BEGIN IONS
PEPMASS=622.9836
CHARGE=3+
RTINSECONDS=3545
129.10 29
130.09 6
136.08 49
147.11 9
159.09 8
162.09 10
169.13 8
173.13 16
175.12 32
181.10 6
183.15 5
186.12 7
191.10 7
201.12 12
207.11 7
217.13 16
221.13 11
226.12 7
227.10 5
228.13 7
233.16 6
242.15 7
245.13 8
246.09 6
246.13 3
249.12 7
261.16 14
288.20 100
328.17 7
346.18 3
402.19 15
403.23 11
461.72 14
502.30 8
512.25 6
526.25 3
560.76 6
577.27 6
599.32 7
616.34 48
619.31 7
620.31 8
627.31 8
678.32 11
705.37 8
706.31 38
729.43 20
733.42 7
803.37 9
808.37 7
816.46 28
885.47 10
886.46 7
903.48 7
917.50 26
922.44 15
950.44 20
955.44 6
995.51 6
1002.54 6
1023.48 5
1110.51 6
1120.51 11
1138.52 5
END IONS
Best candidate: YQREEPFTSLNVDIR (99%)
Molecular formula: C82H127N23O27; Precursor error: +1.0 ppm; Intensity explained: 70%; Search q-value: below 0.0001; Neutral mass: 1865.929 Da; Residues the ladder does not order: Y1-E4
Ion assignments: 136.08 immonium Y; 173.13 internal SL-CO; 175.12 y1; 201.12 internal SL; 217.13 internal PF-CO; 221.13 internal FT-CO; 227.10 internal EP; 228.13 internal LN; 245.13 internal PF; 249.12 internal FT; 288.20 y2; 328.17 internal PFT-H2O; 346.18 internal PFT; 402.19 b6++; 403.23 y3; 502.30 y4; 512.25 internal REEP; 526.25 b8++; 560.76 b9-H2O++; 577.27 b4; 599.32 y5-NH3; 616.34 y5; 678.32 a5; 706.31 b5; 729.43 y6; 803.37 b6; 816.46 y7; 917.50 y8; 922.44 a7; 950.44 b7; 1110.51 a9; 1120.51 b9-H2O; 1138.52 b9

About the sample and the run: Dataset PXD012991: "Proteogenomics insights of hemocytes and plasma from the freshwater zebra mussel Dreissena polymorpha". Sample source (organism): Dreissena polymorpha. Proteins were proteolysed with trypsin. Data acquired on Q Exactive.